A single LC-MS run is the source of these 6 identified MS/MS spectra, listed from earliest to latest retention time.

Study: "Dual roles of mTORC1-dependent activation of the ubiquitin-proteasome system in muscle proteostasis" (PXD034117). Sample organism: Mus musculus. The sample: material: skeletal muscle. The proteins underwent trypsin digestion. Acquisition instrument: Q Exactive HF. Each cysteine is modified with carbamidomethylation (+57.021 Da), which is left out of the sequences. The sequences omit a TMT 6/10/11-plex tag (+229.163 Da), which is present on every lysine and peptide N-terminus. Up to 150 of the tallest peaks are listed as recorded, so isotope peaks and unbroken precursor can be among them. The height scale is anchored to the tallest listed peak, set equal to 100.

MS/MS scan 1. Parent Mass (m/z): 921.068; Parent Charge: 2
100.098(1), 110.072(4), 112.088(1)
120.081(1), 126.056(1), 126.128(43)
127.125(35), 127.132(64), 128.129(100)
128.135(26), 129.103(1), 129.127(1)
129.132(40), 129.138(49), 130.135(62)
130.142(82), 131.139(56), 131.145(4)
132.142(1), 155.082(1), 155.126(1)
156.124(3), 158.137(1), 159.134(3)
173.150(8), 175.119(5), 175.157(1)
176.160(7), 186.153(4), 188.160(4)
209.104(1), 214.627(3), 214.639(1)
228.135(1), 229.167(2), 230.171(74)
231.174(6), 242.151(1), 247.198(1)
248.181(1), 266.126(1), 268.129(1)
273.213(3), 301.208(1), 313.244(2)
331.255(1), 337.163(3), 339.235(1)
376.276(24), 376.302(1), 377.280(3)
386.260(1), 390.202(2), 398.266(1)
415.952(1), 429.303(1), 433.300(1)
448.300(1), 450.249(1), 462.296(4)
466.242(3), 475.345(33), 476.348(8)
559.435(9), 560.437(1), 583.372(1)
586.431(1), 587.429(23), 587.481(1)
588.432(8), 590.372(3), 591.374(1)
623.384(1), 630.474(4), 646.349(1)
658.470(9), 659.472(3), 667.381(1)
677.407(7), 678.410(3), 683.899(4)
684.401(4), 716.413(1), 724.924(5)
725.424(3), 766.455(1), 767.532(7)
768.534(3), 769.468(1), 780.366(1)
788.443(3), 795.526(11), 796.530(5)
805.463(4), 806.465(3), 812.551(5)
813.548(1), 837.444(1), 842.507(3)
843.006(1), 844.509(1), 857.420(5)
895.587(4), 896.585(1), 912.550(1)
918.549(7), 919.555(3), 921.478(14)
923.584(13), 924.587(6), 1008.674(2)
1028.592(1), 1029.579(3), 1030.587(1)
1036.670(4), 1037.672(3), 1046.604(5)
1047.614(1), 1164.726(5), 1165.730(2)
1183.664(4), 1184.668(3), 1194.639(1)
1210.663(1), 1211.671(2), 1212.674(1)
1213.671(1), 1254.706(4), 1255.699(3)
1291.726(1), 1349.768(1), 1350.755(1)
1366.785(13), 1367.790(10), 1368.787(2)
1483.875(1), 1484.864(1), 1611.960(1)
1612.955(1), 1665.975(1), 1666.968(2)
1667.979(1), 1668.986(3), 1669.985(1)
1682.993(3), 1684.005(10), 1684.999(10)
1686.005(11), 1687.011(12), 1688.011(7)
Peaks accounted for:
| m/z | ion |
|---|---|
| 376.276 | y1 |
| 475.345 | y2 |
| 590.372 | y3 |
| 677.407 | y4 |
| 805.463 | y5 |
| 918.549 | y6 |
| 1046.604 | y7 |
| 1183.664 | y8 |
| 1254.706 | y9 |
| 587.429 | b1 |
| 658.470 | b2 |
| 795.526 | b3 |
| 923.584 | b4 |
| 1036.670 | b5 |
| 1164.726 | b6 |
| 1366.785 | b8 |
| 683.899 | b8++ |
| 788.443 | y5-NH3 |
| 1028.592 | y7-H2O |
| 1029.579 | y7-NH3 |
| 1349.768 | b8-NH3 |
| 724.924 | b9-NH3++ |
| 559.435 | a1 |
| 630.474 | a2 |
| 767.532 | a3 |
| 895.587 | a4 |
| 1008.674 | a5 |
| 912.550 | prec-NH3++ |
| 209.104 | internal AH |
| 242.151 | internal QL |
| 266.126 | internal HQ |
| 337.163 | internal AHQ |
| 450.249 | internal AHQL |
| 110.072 | immonium H |
| 230.171 | tag ion |
| 126.128 | tag reporter |
| 127.125 | tag reporter |
| 127.132 | tag reporter |
| 128.129 | tag reporter |
| 128.135 | tag reporter |
| 129.127 | tag reporter |
| 129.132 | tag reporter |
| 129.138 | tag reporter |
| 130.135 | tag reporter |
| 130.142 | tag reporter |
| 131.139 | tag reporter |
| 131.145 | tag reporter |
| 132.142 | tag reporter iso1 |
| 231.174 | tag ion iso1 |
| 377.280 | y1 iso1 |
| 476.348 | y2 iso1 |
| 560.437 | a1 iso1 |
| 588.432 | b1 iso1 |
| 591.374 | y3 iso1 |
| 659.472 | b2 iso1 |
| 678.410 | y4 iso1 |
| 684.401 | b8++ iso1 |
| 725.424 | b9-NH3++ iso1 |
| 768.534 | a3 iso1 |
| 796.530 | b3 iso1 |
| 806.465 | y5 iso1 |
| 896.585 | a4 iso1 |
| 919.555 | y6 iso1 |
| 924.587 | b4 iso1 |
| 1030.587 | y7-NH3 iso1 |
| 1037.672 | b5 iso1 |
| 1047.614 | y7 iso1 |
| 1165.730 | b6 iso1 |
| 1184.668 | y8 iso1 |
| 1255.699 | y9 iso1 |
| 1367.790 | b8 iso1 |
| 1368.787 | b8 iso2 |
Leading candidate: KAHQLQSDVK
Probability: 99%
Monoisotopic mass: 1840.1139 Da | Explained intensity: 83% | Source protein: Nebulin-related-anchoring protein (Nrap, Q80XB4) | Residues: 1642-1651

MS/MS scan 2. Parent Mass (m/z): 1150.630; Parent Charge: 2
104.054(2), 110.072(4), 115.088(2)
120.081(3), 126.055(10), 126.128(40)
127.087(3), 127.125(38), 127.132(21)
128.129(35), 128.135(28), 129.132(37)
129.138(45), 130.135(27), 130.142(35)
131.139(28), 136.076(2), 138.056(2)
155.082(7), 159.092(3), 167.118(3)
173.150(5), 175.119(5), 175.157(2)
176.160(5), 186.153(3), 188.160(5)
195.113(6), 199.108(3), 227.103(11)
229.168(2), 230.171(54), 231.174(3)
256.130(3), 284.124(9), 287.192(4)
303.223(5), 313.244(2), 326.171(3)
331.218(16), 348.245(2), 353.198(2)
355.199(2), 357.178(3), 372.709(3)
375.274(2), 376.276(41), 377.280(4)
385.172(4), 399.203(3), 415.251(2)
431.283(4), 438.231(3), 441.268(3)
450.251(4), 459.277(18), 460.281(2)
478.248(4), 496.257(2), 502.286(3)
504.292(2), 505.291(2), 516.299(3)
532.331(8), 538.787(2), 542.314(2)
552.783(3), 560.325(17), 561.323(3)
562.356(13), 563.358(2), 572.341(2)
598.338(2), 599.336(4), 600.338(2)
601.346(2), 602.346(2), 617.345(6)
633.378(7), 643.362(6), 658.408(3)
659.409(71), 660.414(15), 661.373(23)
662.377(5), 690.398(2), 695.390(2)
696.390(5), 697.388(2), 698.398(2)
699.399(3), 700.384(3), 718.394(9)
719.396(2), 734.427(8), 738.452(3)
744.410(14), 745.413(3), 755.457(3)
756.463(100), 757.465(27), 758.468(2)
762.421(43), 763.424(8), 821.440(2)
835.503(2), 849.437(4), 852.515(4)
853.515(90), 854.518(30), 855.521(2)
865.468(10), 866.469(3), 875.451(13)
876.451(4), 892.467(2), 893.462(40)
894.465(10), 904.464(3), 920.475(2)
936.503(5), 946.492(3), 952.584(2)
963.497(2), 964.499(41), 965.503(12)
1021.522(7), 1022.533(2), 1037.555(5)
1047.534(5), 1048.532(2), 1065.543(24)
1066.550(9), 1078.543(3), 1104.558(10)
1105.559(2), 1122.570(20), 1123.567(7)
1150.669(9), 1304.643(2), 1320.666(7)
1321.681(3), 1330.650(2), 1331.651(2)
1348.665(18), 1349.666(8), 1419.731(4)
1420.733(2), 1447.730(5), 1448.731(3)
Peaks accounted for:
| m/z | ion |
|---|---|
| 376.276 | y1 |
| 562.356 | y2 |
| 659.409 | y3 |
| 756.463 | y4 |
| 853.515 | y5 |
| 952.584 | y6 |
| 331.218 | b1 |
| 459.277 | b2 |
| 560.325 | b3 |
| 661.373 | b4 |
| 762.421 | b5 |
| 893.462 | b6 |
| 964.499 | b7 |
| 1065.543 | b8 |
| 1122.570 | b9 |
| 1348.665 | b11 |
| 1447.730 | b12 |
| 738.452 | y4-H2O |
| 695.390 | y11-H2O++ |
| 441.268 | b2-H2O |
| 542.314 | b3-H2O |
| 643.362 | b4-H2O |
| 744.410 | b5-H2O |
| 875.451 | b6-H2O |
| 946.492 | b7-H2O |
| 1047.534 | b8-H2O |
| 1104.558 | b9-H2O |
| 1330.650 | b11-H2O |
| 303.223 | a1 |
| 431.283 | a2 |
| 532.331 | a3 |
| 633.378 | a4 |
| 734.427 | a5 |
| 865.468 | a6 |
| 936.503 | a7 |
| 1037.555 | a8 |
| 1320.666 | a11 |
| 1419.731 | a12 |
| 127.087 | internal GP-CO |
| 155.082 | internal GP |
| 167.118 | internal PP-CO |
| 195.113 | internal PP |
| 199.108 | internal PE-CO |
| 227.103 | internal PE |
| 256.130 | internal TGP |
| 284.124 | internal GPE |
| 326.171 | internal PEV |
| 385.172 | internal TGPE |
| 478.248 | internal PPPW |
| 104.054 | immonium M |
| 159.092 | immonium W |
| 230.171 | tag ion |
| 126.128 | tag reporter |
| 127.125 | tag reporter |
| 127.132 | tag reporter |
| 128.129 | tag reporter |
| 128.135 | tag reporter |
| 129.132 | tag reporter |
| 129.138 | tag reporter |
| 130.135 | tag reporter |
| 130.142 | tag reporter |
| 131.139 | tag reporter |
| 231.174 | tag ion iso1 |
| 377.280 | y1 iso1 |
| 460.281 | b2 iso1 |
| 563.358 | y2 iso1 |
| 660.414 | y3 iso1 |
| 662.377 | b4 iso1 |
| 745.413 | b5-H2O iso1 |
| 757.465 | y4 iso1 |
| 758.468 | y4 iso2 |
| 763.424 | b5 iso1 |
| 854.518 | y5 iso1 |
| 855.521 | y5 iso2 |
| 866.469 | a6 iso1 |
| 876.451 | b6-H2O iso1 |
| 894.465 | b6 iso1 |
| 965.503 | b7 iso1 |
| 1048.532 | b8-H2O iso1 |
| 1066.550 | b8 iso1 |
| 1105.559 | b9-H2O iso1 |
| 1123.567 | b9 iso1 |
| 1321.681 | a11 iso1 |
| 1331.651 | b11-H2O iso1 |
| 1349.666 | b11 iso1 |
| 1420.733 | a12 iso1 |
| 1448.731 | b12 iso1 |
Leading candidate: TQTTTMATGPEVPPPWK
Probability: 99%
Monoisotopic mass: 2299.2288 Da | Explained intensity: 87% | Source protein: Titin (Ttn, A2ASS6) | Residues: 329-345

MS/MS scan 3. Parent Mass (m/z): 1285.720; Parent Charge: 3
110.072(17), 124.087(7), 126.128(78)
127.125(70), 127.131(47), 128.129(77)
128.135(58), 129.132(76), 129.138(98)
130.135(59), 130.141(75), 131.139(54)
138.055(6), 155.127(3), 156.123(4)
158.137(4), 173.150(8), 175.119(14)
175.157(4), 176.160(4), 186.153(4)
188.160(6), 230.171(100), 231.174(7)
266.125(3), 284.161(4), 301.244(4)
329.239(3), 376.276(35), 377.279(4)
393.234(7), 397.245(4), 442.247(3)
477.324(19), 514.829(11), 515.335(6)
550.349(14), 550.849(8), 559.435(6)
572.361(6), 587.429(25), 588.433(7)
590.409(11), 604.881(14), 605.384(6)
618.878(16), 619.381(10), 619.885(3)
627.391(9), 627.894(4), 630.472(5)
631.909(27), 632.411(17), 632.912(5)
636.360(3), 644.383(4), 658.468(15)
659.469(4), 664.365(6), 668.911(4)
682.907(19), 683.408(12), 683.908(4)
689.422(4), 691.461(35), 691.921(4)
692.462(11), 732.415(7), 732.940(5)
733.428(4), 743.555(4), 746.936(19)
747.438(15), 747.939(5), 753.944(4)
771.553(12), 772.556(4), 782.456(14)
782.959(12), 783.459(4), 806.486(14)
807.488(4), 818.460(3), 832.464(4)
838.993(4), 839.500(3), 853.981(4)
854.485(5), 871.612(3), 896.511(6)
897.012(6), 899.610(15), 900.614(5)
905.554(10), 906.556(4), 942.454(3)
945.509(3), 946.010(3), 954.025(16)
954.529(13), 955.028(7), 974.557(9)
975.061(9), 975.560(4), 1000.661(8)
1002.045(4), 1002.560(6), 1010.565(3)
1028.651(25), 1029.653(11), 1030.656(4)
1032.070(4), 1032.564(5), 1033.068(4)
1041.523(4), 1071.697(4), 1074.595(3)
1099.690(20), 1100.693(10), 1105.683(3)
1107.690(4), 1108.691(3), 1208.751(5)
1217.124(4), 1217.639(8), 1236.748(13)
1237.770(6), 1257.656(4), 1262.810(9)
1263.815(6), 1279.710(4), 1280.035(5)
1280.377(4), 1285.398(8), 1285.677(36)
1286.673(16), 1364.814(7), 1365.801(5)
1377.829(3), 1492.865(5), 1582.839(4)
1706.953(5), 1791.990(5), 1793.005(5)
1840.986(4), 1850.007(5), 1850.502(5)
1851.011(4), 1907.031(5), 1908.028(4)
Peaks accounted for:
| m/z | ion |
|---|---|
| 376.276 | y1 |
| 587.429 | b1 |
| 658.468 | b2 |
| 771.553 | b3 |
| 899.610 | b4 |
| 1028.651 | b5 |
| 514.829 | b5++ |
| 1099.690 | b6 |
| 550.349 | b6++ |
| 1236.748 | b7 |
| 618.878 | b7++ |
| 1364.814 | b8 |
| 682.907 | b8++ |
| 1492.865 | b9 |
| 746.936 | b9++ |
| 559.435 | a1 |
| 630.472 | a2 |
| 743.555 | a3 |
| 871.612 | a4 |
| 1000.661 | a5 |
| 1071.697 | a6 |
| 1208.751 | a7 |
| 1279.710 | prec-H2O+++ |
| 572.361 | internal DKV |
| 110.072 | immonium H |
| 230.171 | tag ion |
| 126.128 | tag reporter |
| 127.125 | tag reporter |
| 127.131 | tag reporter |
| 128.129 | tag reporter |
| 128.135 | tag reporter |
| 129.132 | tag reporter |
| 129.138 | tag reporter |
| 130.135 | tag reporter |
| 130.141 | tag reporter |
| 131.139 | tag reporter |
| 231.174 | tag ion iso1 |
| 377.279 | y1 iso1 |
| 515.335 | b5++ iso1 |
| 550.849 | b6++ iso1 |
| 588.433 | b1 iso1 |
| 619.381 | b7++ iso1 |
| 619.885 | b7++ iso2 |
| 659.469 | b2 iso1 |
| 683.408 | b8++ iso1 |
| 683.908 | b8++ iso2 |
| 747.438 | b9++ iso1 |
| 747.939 | b9++ iso2 |
| 772.556 | b3 iso1 |
| 900.614 | b4 iso1 |
| 1029.653 | b5 iso1 |
| 1030.656 | b5 iso2 |
| 1100.693 | b6 iso1 |
| 1280.035 | prec-H2O+++ iso1 |
| 1280.377 | prec-H2O+++ iso2 |
Leading candidate: KALQEAHQQTLDDLQAEEDKVNSLSK
Probability: 90%
Monoisotopic mass: 3854.1197 Da | Explained intensity: 65% | Source protein: Myosin-3 (Myh3, P13541) | Residues: 998-1023

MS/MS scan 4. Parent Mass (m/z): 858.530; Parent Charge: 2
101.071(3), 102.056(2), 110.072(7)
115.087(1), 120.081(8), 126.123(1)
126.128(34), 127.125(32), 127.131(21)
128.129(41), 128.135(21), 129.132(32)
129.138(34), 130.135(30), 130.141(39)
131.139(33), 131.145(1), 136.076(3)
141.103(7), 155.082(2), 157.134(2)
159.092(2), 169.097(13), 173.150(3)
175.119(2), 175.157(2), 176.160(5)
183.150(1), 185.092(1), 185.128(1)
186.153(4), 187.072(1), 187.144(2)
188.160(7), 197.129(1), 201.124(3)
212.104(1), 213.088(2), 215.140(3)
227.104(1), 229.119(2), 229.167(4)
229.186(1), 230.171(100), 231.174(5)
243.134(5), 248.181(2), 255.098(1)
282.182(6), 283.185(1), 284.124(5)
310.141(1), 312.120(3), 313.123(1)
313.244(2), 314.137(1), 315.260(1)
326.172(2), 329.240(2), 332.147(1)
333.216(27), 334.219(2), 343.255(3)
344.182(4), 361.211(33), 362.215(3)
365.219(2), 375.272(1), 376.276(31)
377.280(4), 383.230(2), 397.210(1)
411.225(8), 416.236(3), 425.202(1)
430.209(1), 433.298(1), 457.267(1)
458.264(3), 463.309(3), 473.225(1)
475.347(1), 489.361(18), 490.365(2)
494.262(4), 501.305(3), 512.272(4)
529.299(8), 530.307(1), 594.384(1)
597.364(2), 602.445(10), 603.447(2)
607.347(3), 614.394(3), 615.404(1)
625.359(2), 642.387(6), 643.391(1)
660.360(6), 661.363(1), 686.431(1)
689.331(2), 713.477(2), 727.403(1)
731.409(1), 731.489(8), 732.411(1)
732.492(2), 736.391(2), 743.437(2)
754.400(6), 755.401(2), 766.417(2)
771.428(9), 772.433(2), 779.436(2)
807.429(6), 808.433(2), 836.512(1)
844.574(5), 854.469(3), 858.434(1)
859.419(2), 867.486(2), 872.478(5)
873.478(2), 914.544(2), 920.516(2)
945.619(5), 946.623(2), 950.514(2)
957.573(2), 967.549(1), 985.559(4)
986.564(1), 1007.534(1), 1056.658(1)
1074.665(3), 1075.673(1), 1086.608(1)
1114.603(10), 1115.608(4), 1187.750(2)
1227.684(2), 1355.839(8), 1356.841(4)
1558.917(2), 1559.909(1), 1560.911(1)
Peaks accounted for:
| m/z | ion |
|---|---|
| 376.276 | y1 |
| 489.361 | y2 |
| 602.445 | y3 |
| 731.489 | y4 |
| 844.574 | y5 |
| 945.619 | y6 |
| 1074.665 | y7 |
| 1187.750 | y8 |
| 1355.839 | y10 |
| 361.211 | b1 |
| 458.264 | b2 |
| 529.299 | b3 |
| 642.387 | b4 |
| 771.428 | b5 |
| 872.478 | b6 |
| 985.559 | b7 |
| 1114.603 | b8 |
| 1227.684 | b9 |
| 713.477 | y4-H2O |
| 1056.658 | y7-H2O |
| 854.469 | b6-H2O |
| 967.549 | b7-H2O |
| 333.216 | a1 |
| 501.305 | a3 |
| 614.394 | a4 |
| 743.437 | a5 |
| 957.573 | a7 |
| 1086.608 | a8 |
| 141.103 | internal PA-CO |
| 157.134 | internal AL-CO |
| 169.097 | internal PA |
| 185.128 | internal AL |
| 187.144 | internal TL-CO |
| 197.129 | internal TL-H2O |
| 215.140 | internal TL |
| 243.134 | internal LE |
| 282.182 | internal PAL |
| 326.172 | internal LET-H2O |
| 344.182 | internal LET |
| 411.225 | internal PALE |
| 457.267 | internal LETL |
| 473.225 | internal ETLE |
| 512.272 | internal PALET |
| 625.359 | internal PALETL |
| 102.056 | immonium E |
| 230.171 | tag ion |
| 126.123 | tag reporter |
| 126.128 | tag reporter |
| 127.125 | tag reporter |
| 127.131 | tag reporter |
| 128.129 | tag reporter |
| 128.135 | tag reporter |
| 129.132 | tag reporter |
| 129.138 | tag reporter |
| 130.135 | tag reporter |
| 130.141 | tag reporter |
| 131.139 | tag reporter |
| 131.145 | tag reporter |
| 231.174 | tag ion iso1 |
| 283.185 | internal PAL iso1 |
| 334.219 | a1 iso1 |
| 362.215 | b1 iso1 |
| 377.280 | y1 iso1 |
| 490.365 | y2 iso1 |
| 530.307 | b3 iso1 |
| 603.447 | y3 iso1 |
| 643.391 | b4 iso1 |
| 732.492 | y4 iso1 |
| 772.433 | b5 iso1 |
| 873.478 | b6 iso1 |
| 946.623 | y6 iso1 |
| 986.564 | b7 iso1 |
| 1075.673 | y7 iso1 |
| 1115.608 | b8 iso1 |
| 1356.841 | y10 iso1 |
Leading candidate: MPALETLEILK
Probability: 99%
Monoisotopic mass: 1715.0309 Da | Explained intensity: 82% | Source protein: Pyruvate dehydrogenase phosphatase regulatory subunit, mitochondrial (Pdpr, Q7TSQ8) | Residues: 342-352

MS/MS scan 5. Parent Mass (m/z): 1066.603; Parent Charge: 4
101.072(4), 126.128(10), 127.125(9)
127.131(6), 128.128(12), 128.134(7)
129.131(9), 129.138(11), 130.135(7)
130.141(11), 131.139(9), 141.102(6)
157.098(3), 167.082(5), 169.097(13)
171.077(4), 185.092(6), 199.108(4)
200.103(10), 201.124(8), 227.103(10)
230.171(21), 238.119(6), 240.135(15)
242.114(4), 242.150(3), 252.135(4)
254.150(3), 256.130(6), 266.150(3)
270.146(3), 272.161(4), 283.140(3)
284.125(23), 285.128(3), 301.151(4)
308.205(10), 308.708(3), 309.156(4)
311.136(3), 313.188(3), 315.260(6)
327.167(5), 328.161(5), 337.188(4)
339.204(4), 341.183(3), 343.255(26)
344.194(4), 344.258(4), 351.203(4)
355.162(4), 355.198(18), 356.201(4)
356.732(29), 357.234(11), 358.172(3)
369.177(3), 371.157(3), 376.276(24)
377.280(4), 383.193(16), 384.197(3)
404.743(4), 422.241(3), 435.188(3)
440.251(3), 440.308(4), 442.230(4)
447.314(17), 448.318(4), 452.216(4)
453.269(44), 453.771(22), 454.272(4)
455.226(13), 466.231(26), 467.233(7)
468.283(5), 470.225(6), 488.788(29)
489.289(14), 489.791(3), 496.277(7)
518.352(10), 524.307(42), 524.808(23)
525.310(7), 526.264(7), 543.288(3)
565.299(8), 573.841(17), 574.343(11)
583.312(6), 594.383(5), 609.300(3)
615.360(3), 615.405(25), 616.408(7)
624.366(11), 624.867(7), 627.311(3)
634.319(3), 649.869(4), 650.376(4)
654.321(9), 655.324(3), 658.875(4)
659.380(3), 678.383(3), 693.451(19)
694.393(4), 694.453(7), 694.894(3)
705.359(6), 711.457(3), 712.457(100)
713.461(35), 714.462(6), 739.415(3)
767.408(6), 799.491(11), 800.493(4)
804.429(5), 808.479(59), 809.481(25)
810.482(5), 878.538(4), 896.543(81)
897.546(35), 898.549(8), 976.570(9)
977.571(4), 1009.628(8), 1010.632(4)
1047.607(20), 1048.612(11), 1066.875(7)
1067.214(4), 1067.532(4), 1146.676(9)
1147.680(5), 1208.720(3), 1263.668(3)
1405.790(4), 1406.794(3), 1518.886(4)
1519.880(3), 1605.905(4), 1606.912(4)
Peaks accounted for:
| m/z | ion |
|---|---|
| 376.276 | y1 |
| 447.314 | y2 |
| 518.352 | y3 |
| 615.405 | y4 |
| 308.205 | y4++ |
| 712.457 | y5 |
| 356.732 | y5++ |
| 799.491 | y6 |
| 896.543 | y7 |
| 1009.628 | y8 |
| 1208.720 | y10 |
| 343.255 | b1 |
| 440.308 | b2 |
| 594.383 | b4 |
| 693.451 | b5 |
| 808.479 | b6 |
| 976.570 | b8 |
| 1047.607 | b9 |
| 1146.676 | b10 |
| 1405.790 | b13 |
| 1518.886 | b14 |
| 1605.905 | b15 |
| 878.538 | y7-H2O |
| 739.415 | y13-NH3++ |
| 315.260 | a1 |
| 141.102 | internal PA-CO |
| 157.098 | internal GV |
| 167.082 | internal SP-H2O |
| 169.097 | internal PA |
| 185.092 | internal SP |
| 199.108 | internal TP |
| 200.103 | internal QA |
| 201.124 | internal VT |
| 227.103 | internal PE |
| 238.119 | internal PAS-H2O |
| 240.135 | internal PAA |
| 242.150 | internal IQ |
| 252.135 | internal PPG |
| 254.150 | internal PGV |
| 256.130 | internal PAS |
| 266.150 | internal PPA |
| 270.146 | internal ATP |
| 272.161 | internal AVT |
| 283.140 | internal QAT-H2O |
| 284.125 | internal DPA |
| 301.151 | internal QAT |
| 313.188 | internal IQA |
| 327.167 | internal PASA |
| 328.161 | internal QAQ |
| 337.188 | internal PPAA |
| 339.204 | internal QLP |
| 341.183 | internal ATPA |
| 351.203 | internal PPGV |
| 355.162 | internal DPAA |
| 358.172 | internal ASAQ |
| 369.177 | internal PGVD |
| 371.157 | internal SPEG |
| 383.193 | internal VDPA |
| 440.251 | internal PAAVT |
| 455.226 | internal PASAQ |
| 466.231 | internal PPGVD |
| 496.277 | internal PEGVL |
| 526.264 | internal PASAQA |
| 583.312 | internal PEGVLS |
| 101.072 | immonium Q |
| 230.171 | tag ion |
| 126.128 | tag reporter |
| 127.125 | tag reporter |
| 127.131 | tag reporter |
| 128.128 | tag reporter |
| 128.134 | tag reporter |
| 129.131 | tag reporter |
| 129.138 | tag reporter |
| 130.135 | tag reporter |
| 130.141 | tag reporter |
| 131.139 | tag reporter |
| 285.128 | internal DPA iso1 |
| 308.708 | y4++ iso1 |
| 344.258 | b1 iso1 |
| 357.234 | y5++ iso1 |
| 377.280 | y1 iso1 |
| 384.197 | internal VDPA iso1 |
| 448.318 | y2 iso1 |
| 467.233 | internal PPGVD iso1 |
| 616.408 | y4 iso1 |
| 694.453 | b5 iso1 |
| 713.461 | y5 iso1 |
| 714.462 | y5 iso2 |
| 800.493 | y6 iso1 |
| 809.481 | b6 iso1 |
| 810.482 | b6 iso2 |
| 897.546 | y7 iso1 |
| 898.549 | y7 iso2 |
| 977.571 | b8 iso1 |
| 1010.632 | y8 iso1 |
| 1048.612 | b9 iso1 |
| 1147.680 | b10 iso1 |
| 1406.794 | b13 iso1 |
| 1519.880 | b14 iso1 |
| 1606.912 | b15 iso1 |
Leading candidate: LPPGVDPAAVTSALSPEGVLSIQATPASAQAQLPSPPAAK
Probability: 99%
Monoisotopic mass: 4262.3568 Da | Explained intensity: 73% | Source protein: Heat shock protein beta-6 (Hspb6, Q5EBG6) | Residues: 123-162

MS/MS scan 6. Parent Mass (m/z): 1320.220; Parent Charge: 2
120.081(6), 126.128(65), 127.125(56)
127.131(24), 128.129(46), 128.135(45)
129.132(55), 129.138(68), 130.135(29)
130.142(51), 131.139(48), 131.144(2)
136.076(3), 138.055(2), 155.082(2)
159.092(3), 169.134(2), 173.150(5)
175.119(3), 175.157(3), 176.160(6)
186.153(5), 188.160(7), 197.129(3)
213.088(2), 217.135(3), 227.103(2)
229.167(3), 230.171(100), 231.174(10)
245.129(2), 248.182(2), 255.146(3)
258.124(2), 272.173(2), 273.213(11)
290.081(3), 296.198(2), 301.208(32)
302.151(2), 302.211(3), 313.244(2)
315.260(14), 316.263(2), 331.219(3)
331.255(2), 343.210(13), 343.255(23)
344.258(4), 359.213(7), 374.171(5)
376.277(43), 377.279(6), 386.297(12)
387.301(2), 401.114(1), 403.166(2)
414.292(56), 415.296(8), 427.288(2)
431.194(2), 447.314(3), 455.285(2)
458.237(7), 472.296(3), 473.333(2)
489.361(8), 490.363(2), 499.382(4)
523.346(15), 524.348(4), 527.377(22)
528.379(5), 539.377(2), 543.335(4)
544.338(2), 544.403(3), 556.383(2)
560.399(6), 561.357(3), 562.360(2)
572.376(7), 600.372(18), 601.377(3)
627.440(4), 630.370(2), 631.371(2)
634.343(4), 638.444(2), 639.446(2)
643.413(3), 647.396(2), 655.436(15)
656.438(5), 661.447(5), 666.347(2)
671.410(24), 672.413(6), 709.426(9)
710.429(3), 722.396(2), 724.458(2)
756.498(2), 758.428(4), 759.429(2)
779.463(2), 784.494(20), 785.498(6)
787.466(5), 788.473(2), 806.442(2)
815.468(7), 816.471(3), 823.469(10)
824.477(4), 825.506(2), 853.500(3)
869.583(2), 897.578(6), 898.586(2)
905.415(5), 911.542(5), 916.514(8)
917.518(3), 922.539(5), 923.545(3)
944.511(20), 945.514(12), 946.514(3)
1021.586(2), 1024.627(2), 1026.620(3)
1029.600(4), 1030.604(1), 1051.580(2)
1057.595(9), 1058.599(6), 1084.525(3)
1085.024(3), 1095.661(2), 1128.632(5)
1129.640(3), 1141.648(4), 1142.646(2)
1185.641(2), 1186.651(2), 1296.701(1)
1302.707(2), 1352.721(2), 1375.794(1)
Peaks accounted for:
| m/z | ion |
|---|---|
| 376.277 | y1 |
| 489.361 | y2 |
| 560.399 | y3 |
| 661.447 | y4 |
| 911.542 | y6 |
| 1024.627 | y7 |
| 1095.661 | y8 |
| 343.255 | b1 |
| 414.292 | b2 |
| 600.372 | b3 |
| 671.410 | b4 |
| 784.494 | b5 |
| 897.578 | b6 |
| 1026.620 | b7 |
| 1141.648 | b8 |
| 315.260 | a1 |
| 386.297 | a2 |
| 572.376 | a3 |
| 643.413 | a4 |
| 756.498 | a5 |
| 869.583 | a6 |
| 136.076 | immonium Y |
| 159.092 | immonium W |
| 230.171 | tag ion |
| 126.128 | tag reporter |
| 127.125 | tag reporter |
| 127.131 | tag reporter |
| 128.129 | tag reporter |
| 128.135 | tag reporter |
| 129.132 | tag reporter |
| 129.138 | tag reporter |
| 130.135 | tag reporter |
| 130.142 | tag reporter |
| 131.139 | tag reporter |
| 131.144 | tag reporter |
| 231.174 | tag ion iso1 |
| 316.263 | a1 iso1 |
| 344.258 | b1 iso1 |
| 377.279 | y1 iso1 |
| 387.301 | a2 iso1 |
| 415.296 | b2 iso1 |
| 490.363 | y2 iso1 |
| 601.377 | b3 iso1 |
| 672.413 | b4 iso1 |
| 785.498 | b5 iso1 |
| 898.586 | b6 iso1 |
| 1142.646 | b8 iso1 |
Leading candidate: LAWALIEDNCEALSYTAIK
Probability: 99%
Monoisotopic mass: 2638.4082 Da | Explained intensity: 67% | Source protein: Titin (Ttn, A2ASS6) | Residues: 29886-29904